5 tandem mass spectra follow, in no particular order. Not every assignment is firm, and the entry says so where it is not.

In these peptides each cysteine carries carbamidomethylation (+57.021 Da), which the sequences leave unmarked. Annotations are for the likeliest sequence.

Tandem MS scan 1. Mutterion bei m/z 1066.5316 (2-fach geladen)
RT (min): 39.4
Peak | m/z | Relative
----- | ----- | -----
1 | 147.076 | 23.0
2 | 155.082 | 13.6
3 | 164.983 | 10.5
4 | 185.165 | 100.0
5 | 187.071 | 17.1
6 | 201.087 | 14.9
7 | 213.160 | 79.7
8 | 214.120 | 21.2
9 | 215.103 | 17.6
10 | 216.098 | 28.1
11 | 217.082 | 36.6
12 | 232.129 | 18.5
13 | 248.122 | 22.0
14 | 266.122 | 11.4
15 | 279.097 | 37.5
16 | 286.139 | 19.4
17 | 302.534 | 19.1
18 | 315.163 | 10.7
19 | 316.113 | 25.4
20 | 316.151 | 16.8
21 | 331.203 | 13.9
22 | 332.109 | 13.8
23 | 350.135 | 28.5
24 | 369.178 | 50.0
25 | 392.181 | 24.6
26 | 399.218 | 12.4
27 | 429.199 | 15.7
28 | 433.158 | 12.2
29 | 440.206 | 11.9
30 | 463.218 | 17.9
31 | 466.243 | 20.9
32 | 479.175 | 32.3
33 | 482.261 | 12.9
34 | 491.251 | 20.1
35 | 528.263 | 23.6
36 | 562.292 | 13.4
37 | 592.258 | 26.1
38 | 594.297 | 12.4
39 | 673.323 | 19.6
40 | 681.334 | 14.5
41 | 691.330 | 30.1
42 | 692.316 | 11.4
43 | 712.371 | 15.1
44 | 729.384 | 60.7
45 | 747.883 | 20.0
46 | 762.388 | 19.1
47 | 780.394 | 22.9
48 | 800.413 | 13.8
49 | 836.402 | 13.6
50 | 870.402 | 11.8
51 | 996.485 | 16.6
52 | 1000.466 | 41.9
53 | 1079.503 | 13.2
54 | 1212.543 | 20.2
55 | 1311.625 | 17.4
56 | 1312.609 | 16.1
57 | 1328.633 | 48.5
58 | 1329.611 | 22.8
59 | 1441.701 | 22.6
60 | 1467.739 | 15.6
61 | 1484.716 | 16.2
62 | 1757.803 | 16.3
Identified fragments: y2 +NV 232.129 | y9 1000.466 | y12 +SQI 1328.633 | y13 +I 1441.701 | b2 +VL 213.160 | b4 +YD 491.251 | b5 +A 562.292 | b6 +E 691.330 | b13 1484.716 | y2-H2O 214.120 | y2-NH3 215.103 | y3-H2O 315.163 | y3-NH3 316.151 | y12-NH3 1311.625 | y13-H2O(2+) 712.371 | y16-NH3(2+) 870.402 | b6-H2O 673.323 | a2 185.165 | int DAE 316.113 | int YDA 350.135 | int LYD 392.181 | int DAEI 429.199 | int LYDA 463.218 | int SQIH 466.243 | int YDAE 479.175
Possible identities:
#1 VLYDAEISQIHQSVTDTNV 0.90
Chemical formula: C92H146N24O34; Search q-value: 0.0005; Protein: Keratin, type II cytoskeletal 2 epidermal (KRT2, P35908)

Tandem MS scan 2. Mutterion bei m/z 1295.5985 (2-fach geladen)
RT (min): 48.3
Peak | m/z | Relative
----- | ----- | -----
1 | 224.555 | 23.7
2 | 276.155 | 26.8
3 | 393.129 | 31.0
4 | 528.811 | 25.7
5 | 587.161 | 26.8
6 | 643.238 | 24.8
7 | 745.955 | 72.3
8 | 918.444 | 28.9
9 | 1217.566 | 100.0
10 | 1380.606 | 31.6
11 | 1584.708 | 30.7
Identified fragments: y2 +EK 276.155 | y7 918.444 | y10 +PSD 1217.566 | y11 +Y 1380.606 | y13 +GF 1584.708
Possible identities:
#1 SVSLTCMINGFYPSDIS[+27.9949]VEWEK 0.35

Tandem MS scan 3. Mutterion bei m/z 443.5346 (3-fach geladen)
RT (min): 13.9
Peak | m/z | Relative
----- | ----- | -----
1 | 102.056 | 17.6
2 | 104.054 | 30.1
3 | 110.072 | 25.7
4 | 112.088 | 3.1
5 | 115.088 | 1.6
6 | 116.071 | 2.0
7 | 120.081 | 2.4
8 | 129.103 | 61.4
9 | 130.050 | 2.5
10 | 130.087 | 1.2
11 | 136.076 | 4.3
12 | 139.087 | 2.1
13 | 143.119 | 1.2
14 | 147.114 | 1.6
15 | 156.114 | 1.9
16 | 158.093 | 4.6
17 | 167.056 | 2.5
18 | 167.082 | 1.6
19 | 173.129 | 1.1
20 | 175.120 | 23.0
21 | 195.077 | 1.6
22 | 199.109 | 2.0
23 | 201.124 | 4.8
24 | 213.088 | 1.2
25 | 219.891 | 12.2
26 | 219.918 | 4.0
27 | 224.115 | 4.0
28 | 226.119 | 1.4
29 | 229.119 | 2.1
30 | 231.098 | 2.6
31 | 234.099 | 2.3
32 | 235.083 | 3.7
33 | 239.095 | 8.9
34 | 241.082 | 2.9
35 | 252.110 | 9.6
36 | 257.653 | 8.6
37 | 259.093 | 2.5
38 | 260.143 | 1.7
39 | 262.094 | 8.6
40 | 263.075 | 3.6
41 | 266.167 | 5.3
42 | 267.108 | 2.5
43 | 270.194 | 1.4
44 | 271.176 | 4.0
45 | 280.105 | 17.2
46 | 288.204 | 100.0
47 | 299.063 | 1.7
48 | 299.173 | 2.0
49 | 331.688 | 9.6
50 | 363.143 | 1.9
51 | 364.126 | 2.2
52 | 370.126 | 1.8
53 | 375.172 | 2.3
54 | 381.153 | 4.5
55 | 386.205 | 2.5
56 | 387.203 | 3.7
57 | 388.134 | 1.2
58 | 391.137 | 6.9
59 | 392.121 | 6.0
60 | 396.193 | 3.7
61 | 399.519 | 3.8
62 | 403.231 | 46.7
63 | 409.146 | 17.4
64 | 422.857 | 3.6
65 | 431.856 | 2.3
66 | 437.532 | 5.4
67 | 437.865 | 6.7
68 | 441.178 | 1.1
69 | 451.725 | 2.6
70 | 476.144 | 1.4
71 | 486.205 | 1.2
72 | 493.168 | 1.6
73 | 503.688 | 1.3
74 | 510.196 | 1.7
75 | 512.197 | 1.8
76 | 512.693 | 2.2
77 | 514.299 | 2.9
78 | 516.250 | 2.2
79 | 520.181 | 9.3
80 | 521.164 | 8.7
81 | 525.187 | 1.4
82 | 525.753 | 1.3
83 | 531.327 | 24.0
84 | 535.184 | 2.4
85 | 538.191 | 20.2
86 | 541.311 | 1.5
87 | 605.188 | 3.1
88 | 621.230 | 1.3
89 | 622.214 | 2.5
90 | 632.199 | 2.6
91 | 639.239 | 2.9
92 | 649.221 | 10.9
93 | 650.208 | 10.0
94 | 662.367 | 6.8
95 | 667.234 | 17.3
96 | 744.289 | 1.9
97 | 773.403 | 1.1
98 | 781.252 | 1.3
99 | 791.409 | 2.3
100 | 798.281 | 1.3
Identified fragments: y1 +R 175.120 | y2 +L 288.204 | y3 +D 403.231 | y4 +K 531.327 | y4(2+) 266.167 | y5 +M 662.367 | y5(2+) 331.688 | y6 +E 791.409 | y9(3+) +HEE 396.193 | b2 +[+27.9949]-NH 280.105 | b3 +E 409.146 | b4 +E 538.191 | b5 +E 667.234 | b6 +M 798.281 | y1-NH3 158.093 | y2-H2O 270.194 | y2-NH3 271.176 | y3-NH3 386.205 | y4-NH3 514.299 | y4-NH3(2+) 257.653 | y6-H2O 773.403 | y6-H2O(2+) 387.203 | y7-H2O(2+) 451.725 | y8-H2O(2+) 516.250 | b2-H2O 262.094 | b2-NH3 263.075 | b3-H2O 391.137 | b3-NH3 392.121 | b4-H2O 520.181 | b4-NH3 521.164 | b5-H2O 649.221 | b5-NH3 650.208 | b6-NH3 781.252 | b8-H2O(2+) 512.197 | b8-NH3(2+) 512.693 | a2 252.110 | a3 381.153 | a4 510.196 | a5 639.239 | p-H2O(3+) 437.532 | p-NH3(3+) 437.865 | int DL-CO 201.124 | int DL 229.119 | int EE-CO 231.098 | int EE-H2O 241.082 | int EE 259.093 | int MK 260.143 | int HE 267.108 | int EEE-H2O 370.126 | int MKD 375.172 | int EEE 388.134 | immonium E 102.056 | immonium M 104.054 | immonium H 110.072 | immonium R-NH3 112.088
Possible identities:
#1 [+27.9949]-NHEEEMKDLR 0.90
Chemical formula: C53H85N17O21S; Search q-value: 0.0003; Protein: Keratin, type I cytoskeletal 10 (KRT10, P13645)

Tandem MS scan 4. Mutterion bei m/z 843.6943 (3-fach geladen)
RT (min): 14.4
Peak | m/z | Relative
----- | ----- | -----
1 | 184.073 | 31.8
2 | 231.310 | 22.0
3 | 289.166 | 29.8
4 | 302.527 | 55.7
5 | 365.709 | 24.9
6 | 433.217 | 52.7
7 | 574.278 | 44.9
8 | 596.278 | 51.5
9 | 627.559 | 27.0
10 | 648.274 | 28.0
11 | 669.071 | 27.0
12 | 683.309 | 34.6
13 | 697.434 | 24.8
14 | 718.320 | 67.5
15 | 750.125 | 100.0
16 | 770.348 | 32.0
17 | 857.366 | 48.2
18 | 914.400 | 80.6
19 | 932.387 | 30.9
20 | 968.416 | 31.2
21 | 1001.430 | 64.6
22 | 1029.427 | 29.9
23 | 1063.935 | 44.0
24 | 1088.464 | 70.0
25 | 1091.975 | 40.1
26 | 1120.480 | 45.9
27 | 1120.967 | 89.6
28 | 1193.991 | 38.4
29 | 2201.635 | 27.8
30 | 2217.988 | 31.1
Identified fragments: y3 +GGR 289.166 | y5 +GS 433.217 | y6 +Y 596.278 | y7 +S 683.309 | y8 +S 770.348 | y9 +S 857.366 | y10 +G 914.400 | y11 +S 1001.430 | y12 +S 1088.464 | y26(2+) 1120.480 | y27(2+) +F 1193.991 | b26(2+) 1120.967
Possible identities:
#1 AAFGGSGGRGSSS[+27.9949]GGGYSSGSSSYGSGGR 0.10
#2 AAFGGSGGRGS[+27.9949]SSGGGYSSGSSSYGSGGR 0.10
#3 AAFGGSGGRGSS[+27.9949]SGGGYSSGSSSYGSGGR 0.10
#4 AAFGGS[+27.9949]GGRGSSSGGGYSSGSSSYGSGGR 0.10

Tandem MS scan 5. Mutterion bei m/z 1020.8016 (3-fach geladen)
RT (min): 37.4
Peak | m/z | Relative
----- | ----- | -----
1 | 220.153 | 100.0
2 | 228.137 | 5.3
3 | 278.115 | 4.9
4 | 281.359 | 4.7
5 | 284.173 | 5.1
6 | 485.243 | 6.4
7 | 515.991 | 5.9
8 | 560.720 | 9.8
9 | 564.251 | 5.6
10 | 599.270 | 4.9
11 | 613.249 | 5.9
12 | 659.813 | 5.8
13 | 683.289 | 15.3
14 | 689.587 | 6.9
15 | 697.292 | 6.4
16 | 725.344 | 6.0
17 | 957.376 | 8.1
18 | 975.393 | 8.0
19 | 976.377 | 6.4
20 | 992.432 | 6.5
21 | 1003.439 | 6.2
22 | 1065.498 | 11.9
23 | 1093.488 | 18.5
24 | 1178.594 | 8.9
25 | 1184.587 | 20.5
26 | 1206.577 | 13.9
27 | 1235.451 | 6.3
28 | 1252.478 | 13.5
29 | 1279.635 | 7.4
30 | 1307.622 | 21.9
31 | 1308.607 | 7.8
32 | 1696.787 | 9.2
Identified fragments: y2 +HK 284.173 | y4 +NS 485.243 | y8 992.432 | y9 +T 1093.488 | y10 +L 1206.577 | y11 +T 1307.622 | b6 599.270 | b9 +DCT 975.393 | b11 +YN 1252.478 | b7-NH3 697.292 | b9-H2O 957.376 | b11-NH3 1235.451
Possible identities:
#1 TPQNSADCTYNLSSTLTLTS[+27.9949]TQYNSHK 0.15
#2 TPQNSADCTYNLSSTLTLTST[+27.9949]QYNSHK 0.15

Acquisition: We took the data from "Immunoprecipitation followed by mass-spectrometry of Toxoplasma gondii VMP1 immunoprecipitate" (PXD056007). The sample was prepared from Toxoplasma gondii RH. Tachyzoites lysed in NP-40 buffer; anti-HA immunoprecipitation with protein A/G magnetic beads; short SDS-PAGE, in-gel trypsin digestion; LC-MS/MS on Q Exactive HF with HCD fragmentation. Recorded for this sample: strain: RH TIR1; material: tachyzoites grown in human foreskin fibroblasts; genotype: parental (RHTIR1); treatment: no auxin (IAA); time: 48 h post-infection; extract: anti-HA immunoprecipitate. Digestion protease: trypsin. Instrument: Q Exactive HF; fragmentation: HCD.